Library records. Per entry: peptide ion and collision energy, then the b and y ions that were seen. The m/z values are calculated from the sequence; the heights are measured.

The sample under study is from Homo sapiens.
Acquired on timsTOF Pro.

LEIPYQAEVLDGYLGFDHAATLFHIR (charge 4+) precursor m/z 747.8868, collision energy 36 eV
mz:1328.67 int:215 "b12"
mz:1187.10 int:145 "y21²⁺"
mz:1180.62 int:63 "y10"
mz:1156.62 int:63 "b10"
mz:1123.07 int:253 "y20²⁺"
mz:1087.56 int:531 "y19²⁺"
mz:1065.60 int:190 "y9"
mz:1043.54 int:234 "b9"
mz:1023.03 int:550 "y18²⁺"
mz:973.50 int:557 "y17²⁺"
mz:944.47 int:253 "b8"
mz:928.54 int:285 "y8"
mz:916.96 int:474 "y16²⁺"
mz:859.44 int:544 "y15²⁺"
mz:857.50 int:348 "y7"
mz:830.93 int:430 "y14²⁺"
mz:815.43 int:76 "b7"
mz:786.46 int:76 "y6"
mz:749.40 int:999 "y13²⁺"
mz:744.39 int:190 "b6"
mz:692.86 int:367 "y12²⁺"
mz:685.41 int:70 "y5"
mz:664.35 int:310 "y11²⁺"
mz:616.33 int:670 "b5"
mz:590.81 int:316 "y10²⁺"
mz:572.33 int:285 "y4"
mz:533.30 int:405 "y9²⁺"
mz:425.26 int:240 "y3"
mz:356.22 int:164 "b3"
mz:243.13 int:500 "b2"

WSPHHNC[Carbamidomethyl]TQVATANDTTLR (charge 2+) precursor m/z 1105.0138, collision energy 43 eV
mz:891.45 int:575 "y8"
mz:790.41 int:534 "y7"
mz:645.29 int:356 "b5"
mz:508.23 int:164 "b4"
mz:490.30 int:999 "y4"

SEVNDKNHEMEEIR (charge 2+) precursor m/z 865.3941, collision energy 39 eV
mz:1442.59 int:166 "b12"
mz:1184.50 int:295 "b10"
mz:1057.47 int:128 "y8"
mz:943.43 int:563 "y7"
mz:924.42 int:141 "b8"
mz:806.37 int:589 "y6"
mz:787.36 int:346 "b7"
mz:677.33 int:141 "y5"
mz:545.22 int:858 "b5"
mz:417.25 int:525 "y3"
mz:288.20 int:640 "y2"
mz:217.08 int:999 "b2"

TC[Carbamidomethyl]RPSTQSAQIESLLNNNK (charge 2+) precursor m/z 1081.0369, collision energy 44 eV
mz:1446.66 int:278 "b13"
mz:1117.51 int:126 "b10"
mz:931.48 int:708 "y8"
mz:918.41 int:544 "b8"
mz:715.41 int:291 "y6"
mz:489.24 int:999 "y4"
mz:418.19 int:303 "b3"
mz:261.16 int:809 "y2"

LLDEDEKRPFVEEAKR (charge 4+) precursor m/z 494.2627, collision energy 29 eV
mz:975.53 int:83 "y8"
mz:900.46 int:340 "b15²⁺"
mz:878.47 int:182 "y7"
mz:874.43 int:166 "y14²⁺"
mz:816.92 int:553 "y13²⁺"
mz:752.40 int:999 "y12²⁺"
mz:731.40 int:340 "y6"
mz:694.89 int:545 "y11²⁺"
mz:632.34 int:356 "y5"
mz:630.36 int:325 "y10²⁺"
mz:566.32 int:288 "y9²⁺"
mz:503.29 int:500 "y4"
mz:488.27 int:515 "y8²⁺"
mz:374.25 int:394 "y3"
mz:303.21 int:522 "y2"

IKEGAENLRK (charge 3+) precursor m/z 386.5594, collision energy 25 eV
mz:916.48 int:833 "y8"
mz:787.44 int:696 "y7"
mz:730.42 int:363 "y6"
mz:659.38 int:560 "y5"
mz:530.34 int:757 "y4"
mz:522.79 int:863 "y9²⁺"
mz:506.28 int:863 "b9²⁺"
mz:458.75 int:530 "y8²⁺"
mz:416.30 int:923 "y3"
mz:394.22 int:999 "y7²⁺"
mz:330.20 int:424 "y5²⁺"
mz:303.21 int:605 "y2"

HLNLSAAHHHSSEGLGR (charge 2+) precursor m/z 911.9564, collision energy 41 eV
mz:1478.69 int:290 "b14"
mz:1258.60 int:304 "y12"
mz:1116.53 int:145 "y10"
mz:981.50 int:319 "b9"
mz:979.47 int:348 "y9"
mz:844.44 int:637 "b8"
mz:842.41 int:507 "y8"
mz:707.38 int:333 "b7"
mz:705.35 int:869 "y7"
mz:636.35 int:608 "b6"
mz:618.32 int:622 "y6"
mz:565.31 int:594 "b5"
mz:478.28 int:565 "b4"
mz:402.25 int:550 "y4"
mz:365.19 int:999 "b3"
mz:345.22 int:362 "y3"
mz:251.15 int:724 "b2"

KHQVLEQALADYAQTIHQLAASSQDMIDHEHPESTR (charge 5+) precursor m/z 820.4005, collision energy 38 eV
mz:1466.63 int:92 "y12"
mz:1396.72 int:188 "b12"
mz:1316.11 int:212 "y23²⁺"
mz:1201.56 int:108 "y21²⁺"
mz:1165.62 int:308 "b21²⁺"
mz:1145.02 int:212 "y20²⁺"
mz:1118.63 int:124 "b10"
mz:1107.48 int:88 "y9"
mz:1094.58 int:132 "b19²⁺"
mz:1076.49 int:152 "y19²⁺"
mz:1038.04 int:316 "b18²⁺"
mz:1012.46 int:240 "y18²⁺"
mz:992.45 int:164 "y8"
mz:955.92 int:88 "y17²⁺"
mz:934.51 int:172 "b8"
mz:920.40 int:240 "y16²⁺"
mz:905.48 int:232 "b16²⁺"
mz:863.47 int:176 "b7"
mz:855.40 int:84 "y7"
mz:841.37 int:200 "y14²⁺"
mz:797.85 int:92 "y13²⁺"
mz:735.41 int:52 "b6"
mz:733.82 int:40 "y12²⁺"
mz:726.35 int:104 "y6"
mz:698.86 int:104 "b12²⁺"
mz:676.31 int:40 "y11²⁺"
mz:617.33 int:228 "b11²⁺"
mz:610.79 int:112 "y10²⁺"
mz:606.37 int:52 "b5"
mz:589.29 int:276 "y5"
mz:559.82 int:180 "b10²⁺"
mz:554.24 int:220 "y9²⁺"
mz:524.30 int:999 "b9²⁺"
mz:496.73 int:583 "y8²⁺"
mz:493.29 int:288 "b4"
mz:467.76 int:543 "b8²⁺"
mz:432.24 int:292 "b7²⁺"
mz:394.22 int:252 "b3"
mz:368.21 int:244 "b6²⁺"
mz:363.20 int:220 "y3"
mz:266.16 int:88 "b2"

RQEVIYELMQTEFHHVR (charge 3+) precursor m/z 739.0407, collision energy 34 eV
mz:1297.65 int:195 "y10"
mz:1184.56 int:239 "y9"
mz:1162.59 int:248 "b9"
mz:1053.52 int:97 "y8"
mz:1031.55 int:336 "b8"
mz:971.47 int:513 "b15²⁺"
mz:925.46 int:221 "y7"
mz:918.47 int:486 "b7"
mz:902.94 int:115 "b14²⁺"
mz:901.46 int:548 "y14²⁺"
mz:851.92 int:274 "y13²⁺"
mz:824.42 int:256 "y6"
mz:789.43 int:645 "b6"
mz:696.35 int:707 "b11²⁺"
mz:695.37 int:840 "y5"
mz:649.33 int:362 "y10²⁺"
mz:645.83 int:186 "b10²⁺"
mz:626.36 int:999 "b5"
mz:592.79 int:495 "y9²⁺"
mz:581.80 int:318 "b9²⁺"
mz:548.31 int:796 "y4"
mz:527.26 int:407 "y8²⁺"
mz:516.28 int:300 "b8²⁺"
mz:513.28 int:256 "b4"
mz:463.24 int:769 "y7²⁺"
mz:459.74 int:575 "b7²⁺"
mz:414.21 int:699 "b3"
mz:411.25 int:760 "y3"
mz:395.22 int:380 "b6²⁺"
mz:274.19 int:840 "y2"
mz:257.14 int:442 "b4²⁺"

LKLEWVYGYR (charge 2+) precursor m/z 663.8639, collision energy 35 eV
mz:1085.54 int:689 "y8"
mz:972.46 int:999 "y7"
mz:932.52 int:436 "b7"
mz:843.41 int:141 "y6"
mz:657.34 int:872 "y5"
mz:558.27 int:464 "y4"
mz:338.18 int:915 "y2"
mz:242.19 int:900 "b2"

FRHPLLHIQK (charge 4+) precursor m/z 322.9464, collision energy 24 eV
mz:764.46 int:111 "b6"
mz:651.37 int:999 "b5"
mz:638.40 int:255 "y5"
mz:538.29 int:877 "b4"
mz:525.31 int:144 "y4"
mz:451.26 int:466 "b7²⁺"
mz:441.24 int:433 "b3"
mz:304.18 int:577 "b2"
mz:275.17 int:433 "y2"

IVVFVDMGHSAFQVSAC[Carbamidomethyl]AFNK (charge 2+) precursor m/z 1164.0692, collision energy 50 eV
mz:1523.71 int:305 "y14"
mz:1329.63 int:333 "y12"
mz:1242.59 int:291 "y11"
mz:1171.56 int:333 "y10"
mz:1156.58 int:749 "b11"
mz:1085.54 int:597 "b10"
mz:998.51 int:680 "b9"
mz:896.43 int:375 "y8"
mz:797.36 int:763 "y7"
mz:710.33 int:153 "y6"
mz:673.39 int:777 "b6"
mz:639.29 int:999 "y5"
mz:558.36 int:652 "b5"
mz:479.26 int:153 "y4"
mz:459.30 int:583 "b4"
mz:408.22 int:305 "y3"
mz:312.23 int:888 "b3"
mz:213.16 int:153 "b2"

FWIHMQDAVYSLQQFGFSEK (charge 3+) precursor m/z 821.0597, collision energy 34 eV
mz:1618.77 int:188 "y14"
mz:1333.64 int:179 "y11"
mz:1170.58 int:290 "y10"
mz:1128.53 int:85 "b9"
mz:1064.51 int:239 "y18²⁺"
mz:1029.46 int:341 "b8"
mz:976.46 int:512 "b16²⁺"
mz:970.46 int:777 "y8"
mz:958.42 int:299 "b7"
mz:947.95 int:341 "b15²⁺"
mz:874.42 int:248 "b14²⁺"
mz:843.40 int:487 "b6"
mz:842.40 int:709 "y7"
mz:810.39 int:461 "b13²⁺"
mz:715.34 int:333 "b5"
mz:714.35 int:521 "y6"
mz:689.82 int:341 "b11²⁺"
mz:667.32 int:999 "y11²⁺"
mz:646.30 int:401 "b10²⁺"
mz:585.79 int:111 "y10²⁺"
mz:567.28 int:598 "y5"
mz:564.77 int:640 "b9²⁺"
mz:542.28 int:418 "y9²⁺"
mz:515.23 int:367 "b8²⁺"
mz:510.26 int:350 "y4"
mz:485.74 int:256 "y8²⁺"
mz:447.24 int:111 "b3"
mz:421.71 int:658 "y7²⁺"
mz:363.19 int:461 "y3"
mz:334.15 int:384 "b2"